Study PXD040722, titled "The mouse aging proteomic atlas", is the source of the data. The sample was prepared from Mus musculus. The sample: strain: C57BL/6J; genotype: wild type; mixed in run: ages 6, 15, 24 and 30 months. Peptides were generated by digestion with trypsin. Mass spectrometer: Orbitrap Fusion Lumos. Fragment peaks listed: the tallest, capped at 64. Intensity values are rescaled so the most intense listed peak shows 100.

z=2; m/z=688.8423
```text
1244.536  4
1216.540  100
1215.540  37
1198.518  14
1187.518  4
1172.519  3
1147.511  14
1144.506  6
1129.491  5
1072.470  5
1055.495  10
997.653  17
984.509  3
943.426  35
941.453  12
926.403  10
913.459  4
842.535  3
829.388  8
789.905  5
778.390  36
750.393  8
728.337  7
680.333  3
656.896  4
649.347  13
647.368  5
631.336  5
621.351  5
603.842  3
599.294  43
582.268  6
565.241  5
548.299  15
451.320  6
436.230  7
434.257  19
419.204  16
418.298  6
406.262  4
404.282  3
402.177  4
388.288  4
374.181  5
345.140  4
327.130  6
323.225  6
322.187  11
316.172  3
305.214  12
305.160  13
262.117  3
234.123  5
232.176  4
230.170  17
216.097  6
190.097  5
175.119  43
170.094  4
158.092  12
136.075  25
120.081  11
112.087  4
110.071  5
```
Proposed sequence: [TMTpro]-ENTEYNFR
Chance of being right: 0.99
Calculated monoisotopic mass: 1375.6693 Da | Error: +0.6 ppm | Intensity explained: 57% | Backbone bonds with an ion: 7 of 7 | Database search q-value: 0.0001 | Protein's organism: Mus musculus | Precursor neutral mass: 1375.670 Da
Fragment ions:
```text
1244.536  4 <unassigned>
1216.540  100 <unassigned>
1215.540  37 <unassigned>
1198.518  14 <unassigned>
1187.518  4 <unassigned>
1172.519  3 <unassigned>
1147.511  14 <unassigned>
1144.506  6 <unassigned>
1129.491  5 <unassigned>
1072.470  5 <unassigned>
1055.495  10 <b6>
997.653  17 <unassigned>
984.509  3 <unassigned>
943.426  35 <y7>
941.453  12 <b5>
926.403  10 <y7-NH3>
913.459  4 <a5>
842.535  3 <unassigned>
829.388  8 <y6>
789.905  5 <unassigned>
778.390  36 <b4>
750.393  8 <a4>
728.337  7 <y5>
680.333  3 <parent-NH3++>
656.896  4 <unassigned>
649.347  13 <b3>
647.368  5 <unassigned>
631.336  5 <b3-H2O>
621.351  5 <a3>
603.842  3 <unassigned>
599.294  43 <y4>
582.268  6 <y4-NH3>
565.241  5 <unassigned>
548.299  15 <b2>
451.320  6 <unassigned>
436.230  7 <y3>
434.257  19 <b1>
419.204  16 <y3-NH3>
418.298  6 <unassigned>
406.262  4 <a1>
404.282  3 <unassigned>
402.177  4 <unassigned>
388.288  4 <unassigned>
374.181  5 <unassigned>
345.140  4 <internal-NTE>
327.130  6 <internal-NTE-H2O>
323.225  6 <unassigned>
322.187  11 <y2>
316.172  3 <unassigned>
305.214  12 <whole tag>
305.160  13 <y2-NH3>
262.117  3 <internal-NF>
234.123  5 <internal-NF-CO>
232.176  4 <unassigned>
230.170  17 <unassigned>
216.097  6 <internal-NT>
190.097  5 <unassigned>
175.119  43 <y1>
170.094  4 <unassigned>
158.092  12 <y1-NH3>
136.075  25 <imm Y>
120.081  11 <imm F>
112.087  4 <imm R-NH3>
110.071  5 <unassigned>
```